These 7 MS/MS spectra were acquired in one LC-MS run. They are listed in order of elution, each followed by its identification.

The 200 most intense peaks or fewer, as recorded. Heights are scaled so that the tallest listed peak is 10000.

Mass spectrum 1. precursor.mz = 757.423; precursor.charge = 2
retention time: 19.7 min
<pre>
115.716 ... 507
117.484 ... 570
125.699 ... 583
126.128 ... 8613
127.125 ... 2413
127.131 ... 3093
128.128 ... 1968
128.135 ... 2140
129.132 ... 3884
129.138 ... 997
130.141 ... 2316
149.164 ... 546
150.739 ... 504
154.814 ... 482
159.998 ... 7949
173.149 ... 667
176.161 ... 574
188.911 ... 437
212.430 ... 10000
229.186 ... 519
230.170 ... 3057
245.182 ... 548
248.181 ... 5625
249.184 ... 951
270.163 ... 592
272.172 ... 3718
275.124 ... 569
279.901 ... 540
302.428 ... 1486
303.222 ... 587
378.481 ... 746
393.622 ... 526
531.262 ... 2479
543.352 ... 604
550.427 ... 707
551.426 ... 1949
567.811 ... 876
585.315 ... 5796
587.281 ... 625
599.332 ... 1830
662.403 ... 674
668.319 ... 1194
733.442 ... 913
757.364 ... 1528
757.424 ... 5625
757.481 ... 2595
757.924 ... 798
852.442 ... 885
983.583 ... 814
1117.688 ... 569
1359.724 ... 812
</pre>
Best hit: [TMT6plex]-GEDHIANTAK[TMT6plex]
Confidence: 90%
Also possible: nothing close
Species: Synechococcus elongatus; Precursor neutral mass: 1512.831 Da
Labelled peaks:
126.128 reporter ion
757.424 p^2
129.132 reporter ion
127.131 reporter ion
230.170 tag ion
531.262 b3
127.125 reporter ion
130.141 reporter ion
128.135 reporter ion
128.128 reporter ion
668.319 b4
129.138 reporter ion
733.442 y5
852.442 b6
983.583 y7
757.924 p^2 iso1
662.403 y4

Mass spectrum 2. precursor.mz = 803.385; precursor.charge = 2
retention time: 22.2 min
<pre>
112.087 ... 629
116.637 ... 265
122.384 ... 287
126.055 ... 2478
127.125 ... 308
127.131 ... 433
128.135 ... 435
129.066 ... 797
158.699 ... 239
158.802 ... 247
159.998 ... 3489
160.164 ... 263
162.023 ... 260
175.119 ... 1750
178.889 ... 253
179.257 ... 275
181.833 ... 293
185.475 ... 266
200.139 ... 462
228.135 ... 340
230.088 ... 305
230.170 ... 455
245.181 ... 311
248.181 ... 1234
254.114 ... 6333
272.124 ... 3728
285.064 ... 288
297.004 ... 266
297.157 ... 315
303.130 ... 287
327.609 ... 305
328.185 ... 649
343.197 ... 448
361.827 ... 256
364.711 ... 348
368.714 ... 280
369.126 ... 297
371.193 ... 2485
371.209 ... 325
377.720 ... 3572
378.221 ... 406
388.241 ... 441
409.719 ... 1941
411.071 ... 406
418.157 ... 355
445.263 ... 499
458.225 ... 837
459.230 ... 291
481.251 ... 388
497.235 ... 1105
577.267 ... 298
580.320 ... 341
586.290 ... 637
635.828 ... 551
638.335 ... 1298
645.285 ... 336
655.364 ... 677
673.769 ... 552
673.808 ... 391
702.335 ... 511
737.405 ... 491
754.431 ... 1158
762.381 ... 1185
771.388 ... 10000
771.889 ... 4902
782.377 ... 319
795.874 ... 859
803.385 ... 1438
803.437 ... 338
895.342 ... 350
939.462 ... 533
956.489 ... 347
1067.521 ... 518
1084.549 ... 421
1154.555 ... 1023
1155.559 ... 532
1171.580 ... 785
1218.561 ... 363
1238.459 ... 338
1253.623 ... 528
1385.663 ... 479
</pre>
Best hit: [Acetyl]-TQVSGASDVPSM[Oxidation]GRR
Confidence: 99%
Also possible: nothing close
Species: Synechococcus elongatus; Precursor neutral mass: 1604.755 Da
Labelled peaks:
771.388 p-CH4SO^2
254.114 b2-H2O
771.889 p-CH4SO^2 iso1
272.124 b2
377.720 y7-CH4SO^2
371.193 b3
409.719 y7^2
175.119 y1
803.385 p^2
754.431 y7-CH4SO
497.235 b5-H2O
458.225 b4
1171.580 y12-CH4SO
655.364 y6-CH4SO
112.087 Imm-R-NH3
702.335 y6-NH3
343.197 a3
388.241 y3
128.135 reporter ion
127.131 reporter ion
1084.549 y11-CH4SO
378.221 y7-CH4SO^2 iso1
1218.561 y12-NH3
956.489 y9-CH4SO
127.125 reporter ion
459.230 b4 iso1
303.130 int SGAS

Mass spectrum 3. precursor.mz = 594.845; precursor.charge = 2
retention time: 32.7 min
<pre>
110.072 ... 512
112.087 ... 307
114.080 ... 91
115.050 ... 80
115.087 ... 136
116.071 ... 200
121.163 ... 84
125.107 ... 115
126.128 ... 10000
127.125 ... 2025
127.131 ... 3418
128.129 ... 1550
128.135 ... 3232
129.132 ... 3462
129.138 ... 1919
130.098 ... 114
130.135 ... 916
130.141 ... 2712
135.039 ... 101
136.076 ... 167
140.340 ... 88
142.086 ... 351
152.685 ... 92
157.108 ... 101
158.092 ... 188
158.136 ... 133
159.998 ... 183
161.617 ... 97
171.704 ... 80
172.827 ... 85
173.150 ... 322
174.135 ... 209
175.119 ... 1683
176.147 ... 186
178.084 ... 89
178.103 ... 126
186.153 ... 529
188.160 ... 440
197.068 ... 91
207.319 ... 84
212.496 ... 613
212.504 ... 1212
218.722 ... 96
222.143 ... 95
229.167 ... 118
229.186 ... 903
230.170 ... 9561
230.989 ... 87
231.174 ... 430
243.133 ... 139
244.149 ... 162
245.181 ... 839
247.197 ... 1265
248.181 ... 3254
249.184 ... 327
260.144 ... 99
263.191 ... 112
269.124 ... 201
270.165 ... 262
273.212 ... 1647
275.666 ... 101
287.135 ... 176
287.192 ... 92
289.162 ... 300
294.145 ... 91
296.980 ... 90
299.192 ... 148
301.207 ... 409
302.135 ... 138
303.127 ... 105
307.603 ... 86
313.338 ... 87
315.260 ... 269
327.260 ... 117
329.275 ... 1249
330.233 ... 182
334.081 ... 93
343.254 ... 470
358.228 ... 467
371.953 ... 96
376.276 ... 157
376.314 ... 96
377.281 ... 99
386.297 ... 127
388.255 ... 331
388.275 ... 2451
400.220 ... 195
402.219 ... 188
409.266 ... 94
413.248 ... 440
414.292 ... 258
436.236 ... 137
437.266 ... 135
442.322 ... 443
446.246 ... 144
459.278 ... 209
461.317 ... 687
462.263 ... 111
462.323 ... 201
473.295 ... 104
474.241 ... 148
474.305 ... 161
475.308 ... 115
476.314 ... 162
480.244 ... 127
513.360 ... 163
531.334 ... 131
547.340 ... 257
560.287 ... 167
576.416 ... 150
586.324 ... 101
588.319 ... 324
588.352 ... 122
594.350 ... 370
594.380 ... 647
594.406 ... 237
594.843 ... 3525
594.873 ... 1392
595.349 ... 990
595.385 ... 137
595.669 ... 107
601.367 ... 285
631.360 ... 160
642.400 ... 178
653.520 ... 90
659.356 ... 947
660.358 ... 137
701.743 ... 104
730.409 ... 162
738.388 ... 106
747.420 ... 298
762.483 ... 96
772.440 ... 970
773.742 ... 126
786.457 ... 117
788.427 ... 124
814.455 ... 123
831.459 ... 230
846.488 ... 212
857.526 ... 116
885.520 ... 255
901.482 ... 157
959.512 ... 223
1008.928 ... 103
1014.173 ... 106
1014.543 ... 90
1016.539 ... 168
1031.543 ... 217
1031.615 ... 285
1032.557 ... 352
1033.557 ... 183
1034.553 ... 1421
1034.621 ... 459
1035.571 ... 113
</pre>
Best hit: [TMT6plex]-QTEALLER
Confidence: 90%
Also possible: nothing close
Precursor neutral mass: 1187.675 Da
Labelled peaks:
126.128 reporter ion
230.170 tag ion
594.843 p^2
129.132 reporter ion
127.131 reporter ion
128.135 reporter ion
130.141 reporter ion
127.125 reporter ion
129.138 reporter ion
175.119 y1
128.129 reporter ion
595.349 p^2 iso1
772.440 b5
659.356 b4
130.135 reporter ion
358.228 b1
231.174 tag ion iso1
588.319 b3
112.087 Imm-R-NH3
601.367 y5
885.520 b6
831.459 y7
459.278 b2
400.220 y3-NH3
158.092 y1-NH3
330.233 a1
287.135 y2-NH3
730.409 y6
631.360 a4
660.358 b4 iso1
857.526 a6
157.108 y1-H2O
586.324 p-NH3^2

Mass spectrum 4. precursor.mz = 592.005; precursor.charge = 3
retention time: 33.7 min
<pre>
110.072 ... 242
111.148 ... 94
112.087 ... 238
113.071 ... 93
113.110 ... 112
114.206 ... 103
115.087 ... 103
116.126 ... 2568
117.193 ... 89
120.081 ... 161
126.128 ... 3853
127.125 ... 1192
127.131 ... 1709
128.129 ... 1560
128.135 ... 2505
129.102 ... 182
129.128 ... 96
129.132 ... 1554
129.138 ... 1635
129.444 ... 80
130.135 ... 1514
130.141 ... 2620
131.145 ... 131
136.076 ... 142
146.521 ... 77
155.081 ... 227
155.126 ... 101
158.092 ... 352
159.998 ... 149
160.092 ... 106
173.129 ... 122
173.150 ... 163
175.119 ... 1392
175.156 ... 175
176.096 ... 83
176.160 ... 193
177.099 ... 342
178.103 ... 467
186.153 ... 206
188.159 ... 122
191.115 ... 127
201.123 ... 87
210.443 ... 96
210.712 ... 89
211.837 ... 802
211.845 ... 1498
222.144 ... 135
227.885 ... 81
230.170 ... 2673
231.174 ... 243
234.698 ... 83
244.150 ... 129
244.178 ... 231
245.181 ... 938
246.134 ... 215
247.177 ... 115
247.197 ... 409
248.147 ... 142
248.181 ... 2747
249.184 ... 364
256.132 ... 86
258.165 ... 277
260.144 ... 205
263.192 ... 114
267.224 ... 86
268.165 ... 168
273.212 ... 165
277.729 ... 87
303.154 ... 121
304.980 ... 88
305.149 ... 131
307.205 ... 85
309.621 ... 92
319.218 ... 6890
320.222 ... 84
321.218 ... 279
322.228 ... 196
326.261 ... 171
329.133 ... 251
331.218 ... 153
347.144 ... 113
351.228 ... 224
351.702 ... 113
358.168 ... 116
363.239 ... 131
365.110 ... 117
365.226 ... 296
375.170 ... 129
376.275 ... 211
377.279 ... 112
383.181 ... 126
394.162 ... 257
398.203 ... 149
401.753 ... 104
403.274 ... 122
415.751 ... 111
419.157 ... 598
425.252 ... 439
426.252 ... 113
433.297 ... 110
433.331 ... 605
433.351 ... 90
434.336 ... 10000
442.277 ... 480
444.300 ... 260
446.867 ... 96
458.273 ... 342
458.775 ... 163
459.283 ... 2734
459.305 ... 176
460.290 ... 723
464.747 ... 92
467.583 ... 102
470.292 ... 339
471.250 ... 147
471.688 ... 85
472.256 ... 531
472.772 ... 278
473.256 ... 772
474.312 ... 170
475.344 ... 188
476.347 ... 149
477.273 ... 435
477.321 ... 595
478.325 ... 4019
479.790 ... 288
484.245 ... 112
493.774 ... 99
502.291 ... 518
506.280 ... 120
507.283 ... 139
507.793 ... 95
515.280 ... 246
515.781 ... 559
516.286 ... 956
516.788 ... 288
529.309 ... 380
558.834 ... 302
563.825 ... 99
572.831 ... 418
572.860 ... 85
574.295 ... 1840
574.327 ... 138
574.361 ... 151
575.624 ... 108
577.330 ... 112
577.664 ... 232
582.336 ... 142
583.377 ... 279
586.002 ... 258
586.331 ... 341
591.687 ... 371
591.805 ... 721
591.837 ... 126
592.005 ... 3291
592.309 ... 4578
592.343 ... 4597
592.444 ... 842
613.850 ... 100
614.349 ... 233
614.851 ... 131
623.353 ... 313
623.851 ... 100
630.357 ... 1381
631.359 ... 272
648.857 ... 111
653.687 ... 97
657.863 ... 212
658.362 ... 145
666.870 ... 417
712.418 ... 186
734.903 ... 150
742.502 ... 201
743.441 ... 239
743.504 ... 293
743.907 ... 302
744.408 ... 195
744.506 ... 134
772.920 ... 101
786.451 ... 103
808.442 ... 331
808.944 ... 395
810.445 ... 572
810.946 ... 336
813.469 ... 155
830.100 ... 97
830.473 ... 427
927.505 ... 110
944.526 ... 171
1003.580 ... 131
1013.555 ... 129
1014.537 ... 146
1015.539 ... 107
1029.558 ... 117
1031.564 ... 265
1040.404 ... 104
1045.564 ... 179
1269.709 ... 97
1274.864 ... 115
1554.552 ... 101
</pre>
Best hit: [TMT6plex]-TRLETNSITSPGLR
Confidence: 99%
Also possible: nothing close
Precursor neutral mass: 1772.993 Da
Labelled peaks:
592.343 p^3 iso1
126.128 reporter ion
592.005 p^3
230.170 tag ion
130.141 reporter ion
128.135 reporter ion
127.131 reporter ion
129.138 reporter ion
128.129 reporter ion
129.132 reporter ion
130.135 reporter ion
175.119 y1
630.357 y6
127.125 reporter ion
516.286 b7^2
442.277 y4
425.252 y4-NH3
830.473 y8
572.831 b8^2
666.870 b10^2
529.309 y5
158.092 y1-NH3
586.331 p-NH3^3
470.292 b2-NH3
623.353 b9^2
743.907 b12^2
365.226 b4^2
516.788 b7^2 iso1
583.377 b3-NH3
472.772 b6^2
631.359 y6 iso1
1031.564 b7
586.002 p-H2O^3
231.174 tag ion iso1
743.441 y7
112.087 Imm-R-NH3
614.349 b9-H2O^2
657.863 b10-H2O^2
744.408 b12^2 iso1
712.418 b4-NH3
1045.564 y10
813.469 b5-NH3
331.218 b1
734.903 b12-H2O^2
1014.537 b7-NH3
658.362 b10-H2O^2 iso1
507.283 b7-H2O^2
131.145 reporter ion
1003.580 a7
614.851 b9-H2O^2 iso1
1013.555 b7-H2O
426.252 y4-NH3 iso1
415.751 b5^2
927.505 b6-NH3
1015.539 b7-NH3 iso1
623.851 b9^2 iso1
563.825 b8-H2O^2
129.128 reporter ion

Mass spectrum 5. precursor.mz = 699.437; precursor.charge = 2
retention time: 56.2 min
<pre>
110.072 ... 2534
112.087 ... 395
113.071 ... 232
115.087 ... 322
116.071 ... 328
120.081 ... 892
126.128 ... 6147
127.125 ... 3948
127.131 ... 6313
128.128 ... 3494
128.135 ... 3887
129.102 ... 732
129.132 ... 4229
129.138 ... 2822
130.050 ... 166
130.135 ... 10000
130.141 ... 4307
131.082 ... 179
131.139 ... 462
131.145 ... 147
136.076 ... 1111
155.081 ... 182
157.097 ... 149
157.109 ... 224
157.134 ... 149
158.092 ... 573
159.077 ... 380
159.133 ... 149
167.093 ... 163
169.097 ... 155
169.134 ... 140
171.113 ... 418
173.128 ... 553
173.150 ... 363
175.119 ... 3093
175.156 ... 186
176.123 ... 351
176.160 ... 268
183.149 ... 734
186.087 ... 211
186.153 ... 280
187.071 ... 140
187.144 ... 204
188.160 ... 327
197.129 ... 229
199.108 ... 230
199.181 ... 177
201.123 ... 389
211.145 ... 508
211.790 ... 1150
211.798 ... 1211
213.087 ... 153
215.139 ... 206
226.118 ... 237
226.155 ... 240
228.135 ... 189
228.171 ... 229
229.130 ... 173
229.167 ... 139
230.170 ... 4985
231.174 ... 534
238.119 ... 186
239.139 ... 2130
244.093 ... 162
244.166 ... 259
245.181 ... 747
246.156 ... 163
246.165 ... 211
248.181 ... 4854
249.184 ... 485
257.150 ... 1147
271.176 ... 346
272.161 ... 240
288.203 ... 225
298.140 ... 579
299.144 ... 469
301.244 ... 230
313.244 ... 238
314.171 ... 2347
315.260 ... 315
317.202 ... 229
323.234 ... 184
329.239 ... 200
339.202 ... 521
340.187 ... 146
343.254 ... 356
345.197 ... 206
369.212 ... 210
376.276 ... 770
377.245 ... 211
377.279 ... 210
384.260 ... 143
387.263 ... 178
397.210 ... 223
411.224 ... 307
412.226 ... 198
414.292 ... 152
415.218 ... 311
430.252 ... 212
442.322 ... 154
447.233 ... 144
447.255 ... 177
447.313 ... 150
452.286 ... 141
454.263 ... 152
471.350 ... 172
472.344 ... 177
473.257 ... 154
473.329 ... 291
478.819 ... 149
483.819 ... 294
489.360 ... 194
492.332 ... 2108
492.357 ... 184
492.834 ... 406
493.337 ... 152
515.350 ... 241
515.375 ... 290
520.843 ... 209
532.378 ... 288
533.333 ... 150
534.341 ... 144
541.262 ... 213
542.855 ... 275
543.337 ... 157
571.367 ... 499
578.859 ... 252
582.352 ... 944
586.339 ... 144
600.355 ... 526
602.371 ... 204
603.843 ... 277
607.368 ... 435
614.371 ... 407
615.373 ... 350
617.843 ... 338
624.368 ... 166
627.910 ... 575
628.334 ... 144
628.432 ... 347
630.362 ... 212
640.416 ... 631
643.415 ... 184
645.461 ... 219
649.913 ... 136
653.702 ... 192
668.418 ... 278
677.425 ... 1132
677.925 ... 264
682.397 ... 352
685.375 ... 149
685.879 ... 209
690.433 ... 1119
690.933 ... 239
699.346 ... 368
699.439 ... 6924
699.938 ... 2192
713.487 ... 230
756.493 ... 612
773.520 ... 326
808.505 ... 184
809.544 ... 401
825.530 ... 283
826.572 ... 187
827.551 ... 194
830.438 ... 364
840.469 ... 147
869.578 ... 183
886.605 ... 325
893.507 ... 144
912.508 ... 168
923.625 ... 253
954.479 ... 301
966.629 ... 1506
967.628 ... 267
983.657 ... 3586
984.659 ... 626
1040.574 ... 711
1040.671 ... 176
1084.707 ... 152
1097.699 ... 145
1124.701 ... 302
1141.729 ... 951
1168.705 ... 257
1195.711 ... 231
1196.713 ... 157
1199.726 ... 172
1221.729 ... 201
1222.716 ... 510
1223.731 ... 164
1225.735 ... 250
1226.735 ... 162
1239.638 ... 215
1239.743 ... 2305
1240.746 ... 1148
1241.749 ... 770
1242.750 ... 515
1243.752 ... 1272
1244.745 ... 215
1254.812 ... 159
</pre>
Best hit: [Acetyl]-TLGTPLQLK[TMT6plex]R
Confidence: 99%
Also possible: nothing close
Precursor neutral mass: 1396.859 Da
Labelled peaks:
130.135 reporter ion
699.439 p^2
127.131 reporter ion
126.128 reporter ion
230.170 tag ion
130.141 reporter ion
129.132 reporter ion
127.125 reporter ion
128.135 reporter ion
983.657 y6
128.128 reporter ion
175.119 y1
129.138 reporter ion
314.171 b3
699.938 p^2 iso1
239.139 b2-H2O
492.332 y6^2
966.629 y6-NH3
257.150 b2
690.433 p-H2O^2
1141.729 y8
984.659 y6 iso1
756.493 y4-NH3
627.910 y9^2
158.092 y1-NH3
231.174 tag ion iso1
339.202 int PLQ
571.367 y8^2
131.139 reporter ion
492.834 y6^2 iso1
809.544 int PLQLK[TMT6plex]
112.087 Imm-R-NH3
176.123 y1 iso1
628.432 y3-NH3
116.071 a1
773.520 y4
886.605 y5
415.218 b4
1124.701 y8-NH3
483.819 y6-NH3^2
532.378 y2
542.855 y7^2
967.628 y6-NH3 iso1
515.350 y2-NH3
272.161 int LGT
690.933 p-H2O^2 iso1
157.109 y1-H2O
397.210 b4-H2O
645.461 y3
369.212 int LGTP
869.578 y5-NH3
1254.812 y9
1084.707 y7
493.337 y6^2 iso2
131.145 reporter ion
452.286 int PLQL

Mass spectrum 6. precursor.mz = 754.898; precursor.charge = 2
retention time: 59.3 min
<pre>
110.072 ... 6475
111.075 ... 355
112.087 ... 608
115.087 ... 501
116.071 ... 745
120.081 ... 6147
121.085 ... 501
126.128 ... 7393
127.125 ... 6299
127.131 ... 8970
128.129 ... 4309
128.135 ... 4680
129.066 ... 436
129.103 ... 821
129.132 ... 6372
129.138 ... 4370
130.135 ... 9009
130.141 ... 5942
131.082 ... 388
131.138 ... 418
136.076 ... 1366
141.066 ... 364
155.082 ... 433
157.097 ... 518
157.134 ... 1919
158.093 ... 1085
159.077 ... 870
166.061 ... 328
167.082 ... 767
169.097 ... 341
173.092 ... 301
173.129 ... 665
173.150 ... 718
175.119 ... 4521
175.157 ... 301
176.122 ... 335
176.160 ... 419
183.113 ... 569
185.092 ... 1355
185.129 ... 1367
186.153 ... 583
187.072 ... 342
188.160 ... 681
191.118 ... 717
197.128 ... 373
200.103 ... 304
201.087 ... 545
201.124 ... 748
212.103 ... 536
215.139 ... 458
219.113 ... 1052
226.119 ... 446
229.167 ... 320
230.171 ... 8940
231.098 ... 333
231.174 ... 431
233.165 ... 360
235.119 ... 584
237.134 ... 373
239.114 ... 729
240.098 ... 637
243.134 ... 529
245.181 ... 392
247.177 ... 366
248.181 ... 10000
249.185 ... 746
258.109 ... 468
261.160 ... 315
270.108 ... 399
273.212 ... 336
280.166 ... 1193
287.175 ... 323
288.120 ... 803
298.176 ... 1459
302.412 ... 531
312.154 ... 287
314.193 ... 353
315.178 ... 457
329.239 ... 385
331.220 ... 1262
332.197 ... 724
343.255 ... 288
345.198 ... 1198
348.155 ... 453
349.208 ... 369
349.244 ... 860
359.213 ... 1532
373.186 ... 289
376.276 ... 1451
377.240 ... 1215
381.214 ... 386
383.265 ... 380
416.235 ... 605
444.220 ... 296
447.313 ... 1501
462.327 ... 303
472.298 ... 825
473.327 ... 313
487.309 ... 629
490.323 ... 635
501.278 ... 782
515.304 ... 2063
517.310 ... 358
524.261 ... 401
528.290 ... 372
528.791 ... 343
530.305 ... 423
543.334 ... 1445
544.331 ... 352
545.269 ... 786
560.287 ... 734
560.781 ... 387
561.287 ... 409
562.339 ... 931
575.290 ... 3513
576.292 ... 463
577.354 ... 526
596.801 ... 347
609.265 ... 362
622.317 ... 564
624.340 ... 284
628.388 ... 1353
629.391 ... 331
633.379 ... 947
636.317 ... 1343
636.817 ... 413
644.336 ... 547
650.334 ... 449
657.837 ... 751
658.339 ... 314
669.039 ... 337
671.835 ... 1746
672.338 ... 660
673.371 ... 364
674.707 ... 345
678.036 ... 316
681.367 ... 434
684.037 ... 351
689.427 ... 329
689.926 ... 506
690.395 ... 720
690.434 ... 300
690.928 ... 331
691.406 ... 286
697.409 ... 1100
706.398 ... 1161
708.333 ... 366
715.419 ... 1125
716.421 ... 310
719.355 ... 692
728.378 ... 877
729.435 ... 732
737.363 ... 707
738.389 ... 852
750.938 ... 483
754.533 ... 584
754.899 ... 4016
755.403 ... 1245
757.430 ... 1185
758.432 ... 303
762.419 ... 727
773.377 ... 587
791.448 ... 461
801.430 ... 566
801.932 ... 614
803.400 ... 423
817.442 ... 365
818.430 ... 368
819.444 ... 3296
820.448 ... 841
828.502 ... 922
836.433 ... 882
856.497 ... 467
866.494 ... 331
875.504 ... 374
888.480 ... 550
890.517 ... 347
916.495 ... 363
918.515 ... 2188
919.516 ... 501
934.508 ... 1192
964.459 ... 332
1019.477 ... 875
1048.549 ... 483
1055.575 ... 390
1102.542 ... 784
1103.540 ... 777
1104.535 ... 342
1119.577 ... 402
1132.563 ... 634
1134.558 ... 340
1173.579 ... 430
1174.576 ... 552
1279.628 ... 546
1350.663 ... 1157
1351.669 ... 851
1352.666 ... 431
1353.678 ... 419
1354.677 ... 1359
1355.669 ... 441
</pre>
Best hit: [TMT6plex]-FLSELDGGAQSR
Confidence: 99%
Also possible: nothing close
Species: Synechococcus elongatus; Precursor neutral mass: 1507.781 Da
Labelled peaks:
130.135 reporter ion
127.131 reporter ion
230.171 tag ion
126.128 reporter ion
129.132 reporter ion
127.125 reporter ion
120.081 Imm-F
130.141 reporter ion
128.135 reporter ion
175.119 y1
129.138 reporter ion
128.129 reporter ion
754.899 p^2
575.290 y6
755.403 p^2 iso1
377.240 b1
934.508 b6
706.398 b4
158.093 y1-NH3
1019.477 y10
349.244 a1
490.323 b2
1132.563 y11
112.087 Imm-R-NH3
577.354 b3
121.085 Imm-F iso1
1048.549 b8
576.292 y6 iso1
231.174 tag ion iso1
803.400 y8
131.138 reporter ion
916.495 b6-H2O
176.122 y1 iso1
462.327 a2
444.220 y4-NH3
373.186 y3-NH3

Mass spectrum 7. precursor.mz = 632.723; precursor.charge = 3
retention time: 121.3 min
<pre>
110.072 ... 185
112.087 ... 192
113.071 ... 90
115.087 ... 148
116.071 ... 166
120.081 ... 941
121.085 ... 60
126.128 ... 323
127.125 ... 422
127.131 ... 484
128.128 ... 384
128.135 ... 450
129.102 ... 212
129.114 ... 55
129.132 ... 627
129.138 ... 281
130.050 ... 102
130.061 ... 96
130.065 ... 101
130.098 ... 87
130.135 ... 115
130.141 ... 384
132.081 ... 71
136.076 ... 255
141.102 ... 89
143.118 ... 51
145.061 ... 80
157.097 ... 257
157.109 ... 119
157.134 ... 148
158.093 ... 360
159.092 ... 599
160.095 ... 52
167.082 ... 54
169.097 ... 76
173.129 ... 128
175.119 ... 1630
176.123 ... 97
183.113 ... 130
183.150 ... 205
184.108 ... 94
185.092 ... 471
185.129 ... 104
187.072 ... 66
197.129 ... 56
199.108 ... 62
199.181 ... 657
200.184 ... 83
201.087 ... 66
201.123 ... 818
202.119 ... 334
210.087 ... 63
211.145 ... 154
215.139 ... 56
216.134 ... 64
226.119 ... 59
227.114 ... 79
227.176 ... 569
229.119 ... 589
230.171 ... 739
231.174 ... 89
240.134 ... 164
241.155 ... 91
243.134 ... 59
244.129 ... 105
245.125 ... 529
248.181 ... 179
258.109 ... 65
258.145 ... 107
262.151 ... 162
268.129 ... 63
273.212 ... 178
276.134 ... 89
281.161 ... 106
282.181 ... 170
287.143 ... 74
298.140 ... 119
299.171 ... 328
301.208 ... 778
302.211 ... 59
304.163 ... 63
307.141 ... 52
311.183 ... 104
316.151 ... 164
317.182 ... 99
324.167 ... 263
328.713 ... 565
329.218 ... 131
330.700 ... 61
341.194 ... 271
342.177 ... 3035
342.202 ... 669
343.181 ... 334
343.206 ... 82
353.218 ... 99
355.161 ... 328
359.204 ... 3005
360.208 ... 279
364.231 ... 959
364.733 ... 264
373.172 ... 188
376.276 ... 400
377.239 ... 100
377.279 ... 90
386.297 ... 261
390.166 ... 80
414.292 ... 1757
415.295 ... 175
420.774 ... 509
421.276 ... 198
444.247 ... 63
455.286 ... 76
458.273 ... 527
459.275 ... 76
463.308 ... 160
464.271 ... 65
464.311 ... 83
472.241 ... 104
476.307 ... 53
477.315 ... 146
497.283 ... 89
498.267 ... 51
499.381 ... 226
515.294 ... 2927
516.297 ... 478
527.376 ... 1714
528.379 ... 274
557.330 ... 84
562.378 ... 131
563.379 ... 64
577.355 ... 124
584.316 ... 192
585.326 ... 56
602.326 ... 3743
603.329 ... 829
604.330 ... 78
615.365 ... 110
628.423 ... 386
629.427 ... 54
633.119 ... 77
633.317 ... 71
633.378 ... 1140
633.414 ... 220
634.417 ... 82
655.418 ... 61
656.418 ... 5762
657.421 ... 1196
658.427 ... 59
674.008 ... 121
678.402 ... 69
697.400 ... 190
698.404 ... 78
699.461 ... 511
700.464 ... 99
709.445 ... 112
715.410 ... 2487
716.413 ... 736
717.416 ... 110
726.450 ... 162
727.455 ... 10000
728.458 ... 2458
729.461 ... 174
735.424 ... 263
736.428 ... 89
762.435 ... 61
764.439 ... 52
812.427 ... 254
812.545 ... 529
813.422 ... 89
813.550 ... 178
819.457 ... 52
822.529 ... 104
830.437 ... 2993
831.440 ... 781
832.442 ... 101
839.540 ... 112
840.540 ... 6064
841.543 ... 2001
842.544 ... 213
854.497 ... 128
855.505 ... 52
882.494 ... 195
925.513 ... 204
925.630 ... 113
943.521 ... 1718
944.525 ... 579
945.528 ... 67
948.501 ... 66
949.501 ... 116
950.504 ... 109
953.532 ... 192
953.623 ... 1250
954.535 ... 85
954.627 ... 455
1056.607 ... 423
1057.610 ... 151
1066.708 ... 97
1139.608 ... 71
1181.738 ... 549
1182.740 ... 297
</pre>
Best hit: [TMT6plex]-ALIEALLLDLSGVPSR
Confidence: 90%
Also possible: nothing close
Precursor neutral mass: 1895.147 Da
Labelled peaks:
727.455 b5
840.540 b6
656.418 b4
602.326 y6
342.177 y3-NH3
359.204 y3
830.437 y8
515.294 y5
715.410 y7
728.458 b5 iso1
841.543 b6 iso1
414.292 b2
943.521 y9
527.376 b3
175.119 y1
953.623 b7
657.421 b4 iso1
603.329 y6 iso1
201.123 int LS
831.440 y8 iso1
301.208 b1
230.171 tag ion
716.413 y7 iso1
342.202 int LLD
199.181 int LI-CO
129.132 reporter ion
229.119 int LD
944.525 y9 iso1
227.176 int LI
1181.738 b9
812.545 a6
245.125 y2-NH3
458.273 y4
699.461 a5
127.131 reporter ion
516.297 y5 iso1
185.092 int PS
954.627 b7 iso1
128.135 reporter ion
1056.607 y10
127.125 reporter ion
628.423 a4
128.128 reporter ion
130.141 reporter ion
158.093 y1-NH3
343.181 y3-NH3 iso1
126.128 reporter ion
1182.740 b9 iso1
129.138 reporter ion
360.208 y3 iso1
528.379 b3 iso1
341.194 y3-H2O
386.297 a2
157.097 int GV
812.427 y8-H2O
499.381 a3
842.544 b6 iso2
129.102 int GV-CO
925.513 y9-H2O
584.316 y6-H2O
112.087 Imm-R-NH3
697.400 y7-H2O
373.172 int DLSG
273.212 a1
813.550 a6 iso1
415.295 b2 iso1
729.461 b5 iso2
316.151 int DLS
240.134 int LSG-H2O
262.151 y2
1057.610 y10 iso1
157.134 int AL-CO
183.113 int LS-H2O
173.129 int LS-CO
298.140 int DLS-H2O
157.109 y1-H2O
130.135 reporter ion
925.630 a7
709.445 b5-H2O
717.416 y7 iso2
258.145 int LSG
244.129 int SGV
185.129 int AL
822.529 b6-H2O
832.442 y8 iso2
700.464 a5 iso1
176.123 y1 iso1
1066.708 b8
497.283 y5-H2O
231.174 tag ion iso1
200.184 int LI-CO iso1
343.206 int LLD iso1
145.061 int SG
698.404 y7-H2O iso1
604.330 y6 iso2
455.286 int LLLD
459.275 y4 iso1
945.528 y9 iso2
201.087 int EA
243.134 int IE
302.211 b1 iso1
226.119 int SGV-H2O
658.427 b4 iso2
197.129 int VP
215.139 int IE-CO
129.114 Imm-R
167.082 int PS-H2O
629.427 a4 iso1
498.267 y5-NH3

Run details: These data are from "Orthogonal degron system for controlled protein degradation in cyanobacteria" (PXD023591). Species sampled: Synechococcus elongatus PCC 7942 = FACHB-805. The study installs and optimizes an orthogonal degron system for inducible, controlled protein degradation in the cyanobacterium Synechococcus elongatus PCC 7942. Proteome-wide effects were assessed by TMT-labelled quantitative proteomics comparing uninduced cultures with cultures induced for 2 h and 4 h, three replicates each, all multiplexed in one run. Recorded for this sample: strain: PCC 7942; method: TMT labelling, nanoLC-MS/MS Q Exactive HF-X, HCD DDA; mixed conditions: uninduced, 2 h induced, 4 h induced degron system (3 replicates each). Protein digestion was performed with trypsin.